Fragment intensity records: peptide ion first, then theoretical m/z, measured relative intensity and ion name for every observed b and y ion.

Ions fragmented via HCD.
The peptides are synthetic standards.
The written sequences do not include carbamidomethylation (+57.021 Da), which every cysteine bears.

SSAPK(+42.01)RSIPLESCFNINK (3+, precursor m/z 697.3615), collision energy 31
	[131.081, 1] y2++
	[147.113, 10] y1
	[175.071, 15] b2
	[246.108, 4] b3
	[261.156, 25] y2
	[374.240, 8] y3
	[378.704, 5] b7++
	[435.246, 9] b8++
	[441.711, 2] y7++
	[483.772, 8] b9++
	[488.283, 15] y4
	[604.835, 2] b11++
	[611.300, 54] y10++
	[635.351, 22] y5
	[669.368, 7] b6
	[756.400, 24] b7
	[789.409, 6] y13++
	[795.382, 15] y6
	[869.484, 87] b8
	[874.462, 5] y14++
	[882.414, 57] y7
	[915.464, 2] b16++
	[922.988, 100] y15++
	[958.507, 36] y16++
	[1011.456, 54] y8
	[1079.621, 7] b10
	[1124.541, 22] y9
	[1208.663, 6] b11
	[1221.593, 77] y10

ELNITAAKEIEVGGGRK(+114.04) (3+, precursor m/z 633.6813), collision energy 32
	[243.134, 15] b2
	[261.156, 10] y1
	[266.154, 4] y4++
	[344.198, 6] y6++
	[357.177, 23] b3
	[474.278, 5] y3
	[531.300, 19] y4
	[571.309, 11] b5
	[588.321, 100] y5
	[593.831, 18] y10++
	[629.349, 17] y11++
	[664.868, 9] y12++
	[687.390, 48] y6
	[715.392, 44] y13++
	[771.934, 12] y14++
	[816.432, 44] y7
	[828.955, 27] y15++
	[841.478, 5] b8
	[929.516, 25] y8
	[970.520, 13] b9
	[1058.559, 23] y9
	[1186.654, 7] y10
	[1212.647, 6] b11

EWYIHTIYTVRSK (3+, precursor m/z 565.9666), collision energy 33
	[147.113, 64] y1
	[377.216, 14] y6++
	[390.246, 7] y3
	[489.314, 29] y4
	[552.812, 79] y9++
	[590.362, 86] y5
	[609.354, 21] y10++
	[690.885, 64] y11++
	[753.425, 100] y6
	[866.509, 36] y7
	[967.557, 57] y8
	[1104.616, 14] y9

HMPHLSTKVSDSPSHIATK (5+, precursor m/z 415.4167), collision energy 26
	[147.113, 68] y1
	[216.644, 7] y4++
	[235.116, 12] b6+++
	[248.160, 44] y2
	[252.113, 100] b4++
	[269.107, 66] b2
	[285.174, 8] y5++
	[308.655, 19] b5++
	[319.198, 93] y3
	[328.690, 10] y6++
	[344.520, 39] b9+++
	[352.171, 12] b6++
	[373.531, 7] b10+++
	[377.216, 83] y7++
	[411.873, 20] b11+++
	[420.732, 73] y8++
	[432.282, 53] y4
	[466.742, 41] b8++
	[473.235, 25] b13+++
	[478.246, 39] y9++
	[486.591, 46] y14+++
	[502.245, 24] b14+++
	[503.218, 63] b4
	[516.276, 8] b9++
	[521.762, 69] y10++
	[524.286, 31] y15+++
	[547.932, 42] b15+++
	[569.341, 22] y5
	[571.296, 12] y11++
	[656.373, 12] y6
	[660.822, 31] b12++
	[752.864, 24] b14++
	[753.425, 41] y7
	[804.382, 8] b7
	[840.457, 8] y8
	[955.484, 7] y9

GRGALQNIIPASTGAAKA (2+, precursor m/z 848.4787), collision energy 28
	[214.130, 2] b2
	[218.150, 26] y2
	[289.187, 13] y3
	[342.188, 2] b4
	[360.224, 3] y4
	[417.246, 6] y5
	[455.272, 3] b5
	[462.275, 2] b9++
	[510.801, 2] b10++
	[518.293, 5] y6
	[583.331, 4] b6
	[605.325, 6] y7
	[640.359, 1] b13++
	[668.870, 5] b14++
	[676.362, 2] y8
	[697.374, 4] b7
	[704.389, 7] b15++
	[739.907, 7] b16++
	[773.415, 60] y9
	[803.955, 7] b17++
	[810.458, 18] b8
	[886.499, 8] y10
	[923.542, 100] b9
	[1020.595, 1] b10
	[1091.632, 8] b11
	[1113.626, 1] y12
	[1178.664, 7] b12
	[1241.685, 2] y13
	[1279.712, 5] b13
	[1336.733, 5] b14
	[1407.770, 15] b15
	[1478.807, 24] b16
	[1482.828, 1] y16

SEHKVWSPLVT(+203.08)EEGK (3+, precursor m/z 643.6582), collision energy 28
	[147.113, 5] y1
	[204.134, 27] y2
	[217.082, 6] b2
	[333.177, 13] y3
	[354.141, 54] b3
	[427.711, 10] b7++
	[462.219, 6] y4
	[476.238, 6] b8++
	[482.236, 78] b4
	[532.780, 10] b9++
	[581.304, 100] b5
	[582.314, 47] b10++
	[767.383, 35] b6
	[854.416, 65] b7
	[865.415, 12] y6
	[1163.621, 20] b10

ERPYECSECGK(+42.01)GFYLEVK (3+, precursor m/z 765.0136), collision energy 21
	[147.113, 15] y1
	[246.181, 18] y2
	[286.151, 7] b2
	[375.224, 12] y3
	[488.308, 7] y4
	[513.287, 12] y8++
	[526.211, 15] b8++
	[541.798, 11] y9++
	[606.226, 19] b9++
	[621.813, 39] y10++
	[651.371, 26] y5
	[675.310, 12] b5
	[719.790, 58] b11++
	[729.850, 6] y12++
	[748.301, 14] b12++
	[798.440, 15] y6
	[809.866, 7] y13++
	[821.835, 19] b13++
	[835.340, 4] b6
	[855.461, 100] y7
	[903.367, 20] b14++
	[922.372, 12] b7
	[959.909, 25] b15++
	[1004.445, 17] y16++
	[1024.430, 26] b16++
	[1025.567, 11] y8
	[1051.415, 29] b8
	[1073.964, 6] b17++
	[1082.588, 36] y9
	[1211.446, 6] b9
	[1242.619, 24] y10